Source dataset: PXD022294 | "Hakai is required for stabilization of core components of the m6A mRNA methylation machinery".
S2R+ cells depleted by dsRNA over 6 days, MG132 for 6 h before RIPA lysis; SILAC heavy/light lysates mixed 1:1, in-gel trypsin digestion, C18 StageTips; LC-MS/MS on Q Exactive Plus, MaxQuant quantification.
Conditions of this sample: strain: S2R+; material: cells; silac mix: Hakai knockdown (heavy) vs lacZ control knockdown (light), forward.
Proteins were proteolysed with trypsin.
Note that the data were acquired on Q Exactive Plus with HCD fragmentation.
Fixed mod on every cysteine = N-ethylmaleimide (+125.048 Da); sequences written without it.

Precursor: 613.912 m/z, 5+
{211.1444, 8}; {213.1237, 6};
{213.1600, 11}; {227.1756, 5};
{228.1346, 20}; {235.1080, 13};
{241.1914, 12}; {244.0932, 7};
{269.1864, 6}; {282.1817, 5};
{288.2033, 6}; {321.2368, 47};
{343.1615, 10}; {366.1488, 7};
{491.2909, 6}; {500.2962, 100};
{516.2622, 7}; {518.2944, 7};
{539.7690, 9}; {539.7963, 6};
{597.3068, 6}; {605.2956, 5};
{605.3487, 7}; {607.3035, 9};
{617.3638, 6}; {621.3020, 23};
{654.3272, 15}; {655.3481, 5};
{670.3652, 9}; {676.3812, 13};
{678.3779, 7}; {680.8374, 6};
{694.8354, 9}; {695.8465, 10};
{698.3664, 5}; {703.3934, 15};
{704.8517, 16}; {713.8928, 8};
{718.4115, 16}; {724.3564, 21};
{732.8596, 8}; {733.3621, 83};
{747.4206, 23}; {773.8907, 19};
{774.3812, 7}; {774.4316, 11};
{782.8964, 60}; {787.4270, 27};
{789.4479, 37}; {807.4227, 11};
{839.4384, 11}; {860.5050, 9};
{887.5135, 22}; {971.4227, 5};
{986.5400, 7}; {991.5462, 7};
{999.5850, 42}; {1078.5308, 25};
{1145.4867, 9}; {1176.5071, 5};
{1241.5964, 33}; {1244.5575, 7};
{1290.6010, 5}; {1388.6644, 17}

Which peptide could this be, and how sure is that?
VLWHPTQTDYFIVGTNDGTLHYADK(+8)R(+10)
Conf.: 0.99

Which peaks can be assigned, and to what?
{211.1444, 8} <n/a>; {213.1237, 6} <n/a>;
{213.1600, 11} <b2>; {227.1756, 5} <n/a>;
{228.1346, 20} <n/a>; {235.1080, 13} <int. YA>;
{241.1914, 12} <n/a>; {244.0932, 7} <n/a>;
{269.1864, 6} <n/a>; {282.1817, 5} <n/a>;
{288.2033, 6} <n/a>; {321.2368, 47} <y2>;
{343.1615, 10} <n/a>; {366.1488, 7} <n/a>;
{491.2909, 6} <n/a>; {500.2962, 100} <n/a>;
{516.2622, 7} <n/a>; {518.2944, 7} <n/a>;
{539.7690, 9} <b9++>; {539.7963, 6} <y9++>;
{597.3068, 6} <y10++>; {605.2956, 5} <n/a>;
{605.3487, 7} <n/a>; {607.3035, 9} <n/a>;
{617.3638, 6} <n/a>; {621.3020, 23} <b10++>;
{654.3272, 15} <y11++>; {655.3481, 5} <n/a>;
{670.3652, 9} <y5>; {676.3812, 13} <n/a>;
{678.3779, 7} <n/a>; {680.8374, 6} <n/a>;
{694.8354, 9} <b11++>; {695.8465, 10} <y12-H2O++>;
{698.3664, 5} <n/a>; {703.3934, 15} <n/a>;
{704.8517, 16} <y12++>; {713.8928, 8} <n/a>;
{718.4115, 16} <n/a>; {724.3564, 21} <y13-H2O++>;
{732.8596, 8} <n/a>; {733.3621, 83} <y13++>;
{747.4206, 23} <n/a>; {773.8907, 19} <y14-H2O++>;
{774.3812, 7} <y14-NH3++>; {774.4316, 11} <n/a>;
{782.8964, 60} <y14++>; {787.4270, 27} <n/a>;
{789.4479, 37} <n/a>; {807.4227, 11} <y6>;
{839.4384, 11} <y15++>; {860.5050, 9} <n/a>;
{887.5135, 22} <n/a>; {971.4227, 5} <n/a>;
{986.5400, 7} <n/a>; {991.5462, 7} <n/a>;
{999.5850, 42} <n/a>; {1078.5308, 25} <b9>;
{1145.4867, 9} <n/a>; {1176.5071, 5} <n/a>;
{1241.5964, 33} <b10>; {1244.5575, 7} <n/a>;
{1290.6010, 5} <n/a>; {1388.6644, 17} <b11>